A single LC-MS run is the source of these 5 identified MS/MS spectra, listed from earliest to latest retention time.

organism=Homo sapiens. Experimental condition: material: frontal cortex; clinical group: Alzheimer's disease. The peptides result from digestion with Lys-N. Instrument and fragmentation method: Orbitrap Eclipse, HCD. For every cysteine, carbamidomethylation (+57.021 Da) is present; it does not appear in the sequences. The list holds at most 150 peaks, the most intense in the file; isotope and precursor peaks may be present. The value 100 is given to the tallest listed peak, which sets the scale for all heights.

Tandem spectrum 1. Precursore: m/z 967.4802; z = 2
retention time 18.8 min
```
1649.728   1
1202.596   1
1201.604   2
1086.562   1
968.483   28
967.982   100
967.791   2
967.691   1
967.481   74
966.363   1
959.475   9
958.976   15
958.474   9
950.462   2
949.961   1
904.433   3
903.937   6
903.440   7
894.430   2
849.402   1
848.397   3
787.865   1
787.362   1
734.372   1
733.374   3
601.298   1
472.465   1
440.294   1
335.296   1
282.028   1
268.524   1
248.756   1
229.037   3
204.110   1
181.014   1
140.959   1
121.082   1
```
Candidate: KRGETSGRVDDNEETIK
Confidence: 90%
Modified residues: none
Error: -2.2 ppm
Backbone bonds with an ion: 5 of 16
Peak assignments:
* 601.298 = b_11(2+)
* 733.374 = y_6
* 734.372 = y_6+i
* 787.362 = b_14(2+)
* 787.865 = y_14-18(2+)
* 848.397 = y_7
* 849.402 = y_7+i
* 894.430 = b_16(2+)
* 903.440 = y_16(2+)
* 903.937 = y_16(2+)+i
* 904.433 = y_16(2+)+2i
* 958.474 = precursor-18(2+)
* 958.976 = precursor-17(2+)
* 959.475 = precursor-17(2+)+i
* 967.481 = precursor(2+)
* 967.982 = precursor(2+)+i
* 968.483 = precursor(2+)+2i
* 1086.562 = b_10
* 1201.604 = b_11
* 1202.596 = b_11+i

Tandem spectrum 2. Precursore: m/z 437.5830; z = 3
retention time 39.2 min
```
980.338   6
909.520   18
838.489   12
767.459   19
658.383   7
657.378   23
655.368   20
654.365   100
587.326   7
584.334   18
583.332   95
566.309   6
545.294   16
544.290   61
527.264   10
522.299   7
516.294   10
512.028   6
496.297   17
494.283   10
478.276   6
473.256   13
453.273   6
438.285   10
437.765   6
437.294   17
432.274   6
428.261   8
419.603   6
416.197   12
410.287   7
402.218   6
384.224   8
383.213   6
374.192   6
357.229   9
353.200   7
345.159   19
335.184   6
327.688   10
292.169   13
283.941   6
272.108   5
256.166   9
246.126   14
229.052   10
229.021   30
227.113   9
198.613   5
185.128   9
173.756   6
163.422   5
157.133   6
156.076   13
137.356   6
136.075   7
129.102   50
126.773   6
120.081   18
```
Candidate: KCLAALASLRHA
Confidence: 99%
Modified residues: only the fixed ones
Error: -1.3 ppm
Backbone bonds with an ion: 8 of 11
Peak assignments:
* 157.133 = internal LA-28
* 185.128 = internal LA
* 227.113 = y_2
* 256.166 = internal LAA
* 272.108 = b_2-17
* 292.169 = y_5(2+)
* 327.688 = y_6(2+)
* 345.159 = internal CLA
* 383.213 = y_3
* 384.224 = y_7(2+)
* 402.218 = b_3
* 416.197 = internal CLAA
* 428.261 = internal ASLR
* 473.256 = b_4
* 494.283 = internal SLRH
* 496.297 = y_4
* 516.294 = a_5
* 527.264 = b_5-17
* 544.290 = b_5
* 545.294 = b_5+i
* 566.309 = y_5-17
* 583.332 = y_5
* 584.334 = y_5+i
* 654.365 = y_6
* 655.368 = y_6+i
* 657.378 = b_6
* 658.383 = b_6+i
* 767.459 = y_7
* 838.489 = y_8
* 909.520 = y_9

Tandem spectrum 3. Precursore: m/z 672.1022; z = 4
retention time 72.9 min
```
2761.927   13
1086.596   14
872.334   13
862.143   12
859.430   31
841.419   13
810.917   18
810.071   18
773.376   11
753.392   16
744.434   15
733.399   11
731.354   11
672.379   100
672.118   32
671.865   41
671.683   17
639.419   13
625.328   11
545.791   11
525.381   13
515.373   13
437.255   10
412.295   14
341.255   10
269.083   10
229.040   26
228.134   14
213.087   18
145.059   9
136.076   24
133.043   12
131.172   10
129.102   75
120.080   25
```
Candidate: KVIAINVDDPDAANYNDINDVKRL
Confidence: 90%
Modified residues: none
Error: +1.0 ppm
Backbone bonds with an ion: 11 of 23
Peak assignments:
* 136.076 = Y immonium
* 341.255 = b_3
* 412.295 = b_4
* 515.373 = y_4
* 525.381 = b_5
* 625.328 = y_10(2+)
* 639.419 = b_6
* 744.434 = y_6
* 753.392 = y_13(2+)
* 810.917 = y_14(2+)
* 859.430 = y_15(2+)
* 1086.596 = y_9

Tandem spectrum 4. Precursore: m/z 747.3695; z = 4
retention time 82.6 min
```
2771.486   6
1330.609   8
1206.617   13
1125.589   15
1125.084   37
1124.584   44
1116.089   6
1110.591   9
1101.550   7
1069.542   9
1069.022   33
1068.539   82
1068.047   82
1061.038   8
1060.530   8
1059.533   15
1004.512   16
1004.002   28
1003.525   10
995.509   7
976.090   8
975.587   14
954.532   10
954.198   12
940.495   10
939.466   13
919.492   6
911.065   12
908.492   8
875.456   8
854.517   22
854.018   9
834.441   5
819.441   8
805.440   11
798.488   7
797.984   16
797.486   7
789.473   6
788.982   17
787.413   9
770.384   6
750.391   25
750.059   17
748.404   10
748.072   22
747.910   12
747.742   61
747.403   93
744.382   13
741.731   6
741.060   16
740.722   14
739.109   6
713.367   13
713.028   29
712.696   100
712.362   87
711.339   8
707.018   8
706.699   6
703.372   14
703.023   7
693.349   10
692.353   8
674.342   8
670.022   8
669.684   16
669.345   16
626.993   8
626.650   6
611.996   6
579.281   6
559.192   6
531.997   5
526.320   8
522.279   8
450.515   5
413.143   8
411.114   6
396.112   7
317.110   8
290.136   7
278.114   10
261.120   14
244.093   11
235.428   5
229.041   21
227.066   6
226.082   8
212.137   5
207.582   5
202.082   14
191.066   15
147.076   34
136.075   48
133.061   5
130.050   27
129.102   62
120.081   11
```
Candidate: KYEASILTHDSSIRYLQEIYNSNNQ
Confidence: 90%
Modified residues: none
Error: +0.7 ppm
Backbone bonds with an ion: 9 of 24
Peak assignments:
* 130.050 = y_1-17
* 136.075 = Y immonium
* 147.076 = y_1
* 202.082 = internal NS
* 244.093 = y_2-17
* 261.120 = y_2
* 278.114 = internal YN
* 522.279 = b_9(2+)
* 579.281 = b_5
* 669.345 = b_17(3+)
* 669.684 = b_17(3+)+i
* 670.022 = b_17(3+)+2i
* 674.342 = b_6-18
* 692.353 = b_6
* 712.362 = b_18(3+)
* 712.696 = b_18(3+)+i
* 713.028 = b_18(3+)+2i
* 713.367 = b_18(3+)+3i
* 750.059 = b_19(3+)
* 750.391 = b_19(3+)+i
* 805.440 = b_7
* 1003.525 = b_17(2+)
* 1059.533 = b_18-17(2+)
* 1068.047 = b_18(2+)
* 1068.539 = b_18(2+)+i
* 1116.089 = b_19-17(2+)
* 1124.584 = b_19(2+)
* 1125.084 = b_19(2+)+i
* 1125.589 = b_19(2+)+2i

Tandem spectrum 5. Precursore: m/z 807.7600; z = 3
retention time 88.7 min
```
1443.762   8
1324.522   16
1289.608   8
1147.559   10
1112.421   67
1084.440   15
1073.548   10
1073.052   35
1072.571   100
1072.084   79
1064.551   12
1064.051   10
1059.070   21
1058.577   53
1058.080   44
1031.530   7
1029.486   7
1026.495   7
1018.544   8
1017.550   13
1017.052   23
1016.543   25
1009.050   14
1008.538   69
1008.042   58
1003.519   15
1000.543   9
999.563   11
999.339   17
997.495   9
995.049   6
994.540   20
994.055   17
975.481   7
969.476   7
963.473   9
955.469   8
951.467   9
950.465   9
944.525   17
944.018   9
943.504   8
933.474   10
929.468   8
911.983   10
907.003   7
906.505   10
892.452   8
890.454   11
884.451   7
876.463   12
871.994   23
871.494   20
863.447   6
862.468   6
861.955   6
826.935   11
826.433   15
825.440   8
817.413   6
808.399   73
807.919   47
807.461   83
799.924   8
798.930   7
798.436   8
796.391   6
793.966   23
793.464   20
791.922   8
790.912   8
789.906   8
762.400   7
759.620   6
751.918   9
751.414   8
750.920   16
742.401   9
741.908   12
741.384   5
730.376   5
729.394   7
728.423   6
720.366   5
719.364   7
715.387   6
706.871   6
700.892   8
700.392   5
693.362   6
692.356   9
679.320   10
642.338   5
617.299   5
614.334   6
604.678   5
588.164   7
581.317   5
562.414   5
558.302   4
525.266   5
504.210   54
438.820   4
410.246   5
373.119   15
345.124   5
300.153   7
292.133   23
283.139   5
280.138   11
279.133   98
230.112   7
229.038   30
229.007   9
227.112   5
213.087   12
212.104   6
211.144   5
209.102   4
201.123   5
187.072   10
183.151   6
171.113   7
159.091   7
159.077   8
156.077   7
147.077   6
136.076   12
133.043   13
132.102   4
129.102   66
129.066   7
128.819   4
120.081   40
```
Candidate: KRFGLNIDRWLTIQSGEQPY
Confidence: 90%
Modified residues: none
Error: -0.8 ppm
Backbone bonds with an ion: 7 of 19
Peak assignments:
* 120.081 = F immonium
* 136.076 = Y immonium
* 159.091 = W immonium
* 279.133 = y_2
* 280.138 = y_2+i
* 700.392 = b_11(2+)
* 700.892 = b_11(2+)+i
* 730.376 = y_12-18(2+)
* 741.908 = b_12-18(2+)
* 750.920 = b_12(2+)
* 871.494 = b_14(2+)
* 871.994 = b_14(2+)+i
* 906.505 = b_15-17(2+)
* 907.003 = b_15-17(2+)+i
* 943.504 = b_16(2+)
* 944.525 = b_8
* 1008.042 = b_17(2+)
* 1008.538 = b_17(2+)+i
* 1072.084 = b_18(2+)